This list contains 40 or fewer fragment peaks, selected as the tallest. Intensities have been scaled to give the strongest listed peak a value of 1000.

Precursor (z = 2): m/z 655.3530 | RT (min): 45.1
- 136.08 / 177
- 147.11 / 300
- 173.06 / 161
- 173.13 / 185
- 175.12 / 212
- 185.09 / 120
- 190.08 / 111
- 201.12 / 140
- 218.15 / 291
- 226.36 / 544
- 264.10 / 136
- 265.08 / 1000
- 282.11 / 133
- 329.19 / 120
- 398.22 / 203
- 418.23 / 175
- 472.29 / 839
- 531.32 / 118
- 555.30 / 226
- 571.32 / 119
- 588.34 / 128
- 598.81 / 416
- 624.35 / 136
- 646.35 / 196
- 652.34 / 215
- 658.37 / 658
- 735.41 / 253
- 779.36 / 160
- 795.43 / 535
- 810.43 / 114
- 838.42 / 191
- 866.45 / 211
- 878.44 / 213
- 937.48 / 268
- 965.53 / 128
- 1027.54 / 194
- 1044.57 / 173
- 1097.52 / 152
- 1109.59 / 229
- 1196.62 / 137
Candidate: LSGSGLHWPLSR [secure]
Formula: C59H92N18O16
Theoretical neutral mass: 1308.6939 Da
Intensity explained: 48%
Backbone bonds with an ion: 7 of 11
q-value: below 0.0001
From protein: Histone deacetylase 7 (HDAC7, Q8WUI4)
Location: 344-355
Taxon: Homo sapiens
Measured neutral mass: 1308.691 Da
Order not shown by the fragments: G3-S4, G5-L6, P9-S11
Peak labels: [(173.13, "a2"), (175.12, "y1"), (201.12, "b2"), (398.22, "y6^2"), (472.29, "y4"), (555.30, "y10^2"), (598.81, "y11^2"), (624.35, "a7"), (646.35, "precursor-H2O^2"), (652.34, "b7"), (658.37, "y5"), (795.43, "y6"), (810.43, "a8"), (838.42, "b8"), (965.53, "y8"), (1109.59, "y10"), (1196.62, "y11")]
Probably mixed in: NPC[Carbamidomethyl]AMFAAGEIK, 2+, precursor 654.81. Ions: y1 147.11, y6 588.34, y7 735.41, y8 866.45, y9 937.48, y10 1097.52

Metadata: Organism: Homo sapiens. Sample conditions: strain: MCF7; material: cells; extract: pan-14-3-3 immunoprecipitation. Digestion of the proteins employed trypsin. Run on Orbitrap Exploris 480, fragmented with HCD.